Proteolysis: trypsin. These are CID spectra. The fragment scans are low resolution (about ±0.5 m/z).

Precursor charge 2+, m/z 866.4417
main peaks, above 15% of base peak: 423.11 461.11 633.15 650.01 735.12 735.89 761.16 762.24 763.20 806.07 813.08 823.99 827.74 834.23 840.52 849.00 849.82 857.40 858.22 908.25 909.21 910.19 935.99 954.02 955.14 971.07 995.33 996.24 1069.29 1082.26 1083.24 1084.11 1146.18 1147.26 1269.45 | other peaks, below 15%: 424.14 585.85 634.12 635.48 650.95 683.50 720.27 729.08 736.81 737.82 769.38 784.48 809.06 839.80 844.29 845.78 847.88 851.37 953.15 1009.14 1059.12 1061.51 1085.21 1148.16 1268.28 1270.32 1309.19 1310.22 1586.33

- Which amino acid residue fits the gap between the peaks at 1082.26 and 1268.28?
  The observed gap, 186.02, agrees with the residue mass of tryptophan (W), 186.08.

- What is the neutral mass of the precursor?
  Mass (neutral) 1730.869 Da, computed as (m/z − 1.00728) × 2.

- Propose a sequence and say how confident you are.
  VYSNWSSFPQLYIK (almost certain)

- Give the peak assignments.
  {"y3+ +YIK": 423.11, "y6+ +PQL": 761.16, "y7+ +F": 908.25, "y8+ +S": 995.33, "y9+ +S": 1082.26, "y10+ +W": 1268.28, "y12++ +SN": 735.12, "b5+": 650.01, "b7+ +SS": 823.99, "b8+ +F": 971.07, "b7-H2O+": 806.07, "b8-H2O+": 953.15, "p-H2O++": 857.40, "b5+ iso1": 650.95, "y9+ iso1": 1083.24}

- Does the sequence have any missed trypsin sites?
  Missed cleavages: none.

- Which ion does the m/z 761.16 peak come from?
  m/z 761.16: y6+, the last 6 residues (PQLYIK), charge 1+.

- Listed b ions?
  b5, b7 and b8.